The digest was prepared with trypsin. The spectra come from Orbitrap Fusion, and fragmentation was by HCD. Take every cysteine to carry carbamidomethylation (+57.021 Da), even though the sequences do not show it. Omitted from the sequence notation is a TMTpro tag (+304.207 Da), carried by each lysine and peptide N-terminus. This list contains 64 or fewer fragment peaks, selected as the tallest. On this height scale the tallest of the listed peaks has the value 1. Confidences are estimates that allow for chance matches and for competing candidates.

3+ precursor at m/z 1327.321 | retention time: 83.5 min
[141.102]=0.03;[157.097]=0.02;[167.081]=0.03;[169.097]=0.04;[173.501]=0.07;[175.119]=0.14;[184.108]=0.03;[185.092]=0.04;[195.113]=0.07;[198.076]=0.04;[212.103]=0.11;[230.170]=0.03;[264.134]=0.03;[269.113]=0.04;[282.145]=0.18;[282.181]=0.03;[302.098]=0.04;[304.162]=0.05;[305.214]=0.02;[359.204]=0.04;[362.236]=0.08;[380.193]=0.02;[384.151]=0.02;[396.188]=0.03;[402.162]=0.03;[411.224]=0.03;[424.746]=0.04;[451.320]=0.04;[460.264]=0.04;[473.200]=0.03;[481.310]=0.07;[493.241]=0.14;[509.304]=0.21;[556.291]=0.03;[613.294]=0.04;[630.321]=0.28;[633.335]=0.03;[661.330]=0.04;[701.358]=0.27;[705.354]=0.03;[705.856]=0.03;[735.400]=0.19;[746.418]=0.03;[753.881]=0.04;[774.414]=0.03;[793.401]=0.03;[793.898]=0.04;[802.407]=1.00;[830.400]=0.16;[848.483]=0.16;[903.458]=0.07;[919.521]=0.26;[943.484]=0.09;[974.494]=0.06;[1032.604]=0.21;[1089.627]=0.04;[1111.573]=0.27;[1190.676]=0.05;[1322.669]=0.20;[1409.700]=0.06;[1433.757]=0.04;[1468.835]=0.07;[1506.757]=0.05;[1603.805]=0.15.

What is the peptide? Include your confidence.
GFPELALGTQDAGSEGAADDVAPPSPNPALEAPTQER 0.99

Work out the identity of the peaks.
ion	m/z
y1	175.12
y2	304.16
y5	630.32
y6	701.36
y7	830.40
y8	943.48
y10	1111.57
y10^2	556.29
y12	1322.67
y13	1409.70
y13^2	705.35
y14	1506.76
y14^2	753.88
y15	1603.81
y15^2	802.41
b1	362.24
b2	509.30
b4	735.40
b5	848.48
b6	919.52
b7	1032.60
b8	1089.63
b9	1190.68
b11	1433.76
y5-NH3	613.29
y15-H2O^2	793.40
y15-NH3^2	793.90
a2	481.31
int. AP-CO	141.10
int. PS-CO	157.10
int. PS-H2O	167.08
int. AP	169.10
int. PN-CO	184.11
int. PS	185.09
int. PP	195.11
int. PN	212.10
int. PPS-H2O	264.13
int. PPS	282.15
int. PAL	282.18
int. ADD	302.10
int. PNPA	380.19
int. PSPN	396.19
int. GTQD	402.16
int. PELA	411.22
int. PPSPN	493.24
whole tag	305.21
y13^2 iso1	705.86